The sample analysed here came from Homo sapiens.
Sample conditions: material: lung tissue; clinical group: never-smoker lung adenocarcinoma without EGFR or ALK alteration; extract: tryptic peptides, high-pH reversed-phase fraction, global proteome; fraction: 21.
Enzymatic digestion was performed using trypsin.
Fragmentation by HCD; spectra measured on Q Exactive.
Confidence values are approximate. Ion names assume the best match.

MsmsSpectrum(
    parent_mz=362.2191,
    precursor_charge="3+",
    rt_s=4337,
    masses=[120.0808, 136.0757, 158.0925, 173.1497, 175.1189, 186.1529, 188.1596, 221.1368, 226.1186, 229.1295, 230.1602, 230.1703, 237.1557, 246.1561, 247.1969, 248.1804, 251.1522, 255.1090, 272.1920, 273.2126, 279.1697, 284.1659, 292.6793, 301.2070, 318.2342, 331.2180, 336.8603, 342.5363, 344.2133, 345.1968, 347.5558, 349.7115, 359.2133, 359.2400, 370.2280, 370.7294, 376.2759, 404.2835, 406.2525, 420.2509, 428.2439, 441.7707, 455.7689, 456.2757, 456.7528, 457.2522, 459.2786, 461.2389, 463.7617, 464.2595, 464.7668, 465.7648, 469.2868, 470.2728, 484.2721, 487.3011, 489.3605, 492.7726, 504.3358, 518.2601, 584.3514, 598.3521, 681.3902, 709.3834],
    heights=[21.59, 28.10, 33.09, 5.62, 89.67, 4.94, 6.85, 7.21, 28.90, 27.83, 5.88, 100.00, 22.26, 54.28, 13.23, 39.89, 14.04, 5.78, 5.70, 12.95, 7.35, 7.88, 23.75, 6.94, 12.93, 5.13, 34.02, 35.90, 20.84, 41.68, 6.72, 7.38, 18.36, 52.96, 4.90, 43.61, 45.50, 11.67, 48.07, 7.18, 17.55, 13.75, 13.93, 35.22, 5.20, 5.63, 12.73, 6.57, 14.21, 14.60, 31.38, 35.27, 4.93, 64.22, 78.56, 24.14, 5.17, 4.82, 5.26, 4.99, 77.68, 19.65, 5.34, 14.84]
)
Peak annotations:
mz,ion
175.1189,y1
246.1561,y2
359.2400,y3
487.3011,y4
584.3514,y5
292.6793,y5^2
370.7294,y6^2
345.1968,b1
251.1522,b2^2
598.3521,b3
420.2509,b5^2
455.7689,b6^2
158.0925,y1-NH3
229.1295,y2-NH3
469.2868,y4-H2O
470.2728,y4-NH3
284.1659,y5-NH3^2
484.2721,b2-NH3
709.3834,b4-NH3
226.1186,internal PQ
230.1703,cleaved tag
Potential peptides:
1. [TMT6plex]-DRPQIAR | 99%
Modified residues: a TMT 6/10/11-plex tag on the N-terminus
Explained intensity: 55%
Backbone bonds with an ion: 6 of 6
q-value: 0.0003
Protein: Nipped-B-like protein (NIPBL, Q6KC79)
Species: Homo sapiens
Neutral mass: 1083.635 Da
Order taken from the database: none